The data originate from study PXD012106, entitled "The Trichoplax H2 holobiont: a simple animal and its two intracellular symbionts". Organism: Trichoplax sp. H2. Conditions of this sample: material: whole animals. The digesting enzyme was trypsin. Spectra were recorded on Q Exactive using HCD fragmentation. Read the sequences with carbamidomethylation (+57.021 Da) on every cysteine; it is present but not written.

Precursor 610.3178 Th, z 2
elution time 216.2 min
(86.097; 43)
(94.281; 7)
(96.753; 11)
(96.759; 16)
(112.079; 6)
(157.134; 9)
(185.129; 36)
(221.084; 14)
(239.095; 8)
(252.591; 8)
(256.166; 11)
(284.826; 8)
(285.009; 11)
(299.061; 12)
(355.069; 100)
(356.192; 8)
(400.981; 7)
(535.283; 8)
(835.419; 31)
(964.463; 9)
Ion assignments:
535.28 y5
835.42 y9
964.46 y10
185.13 b2
256.17 b3
157.13 a2
86.10 L/I immonium
Match: IAAEGGSVSVSSR
ID confidence: high, 90%
Modified residues: none | Share of listed intensity explained: 40% | Measured neutral mass: 1218.621 Da | Residues the ladder does not order: I1-A2, G5-V8, S9-R13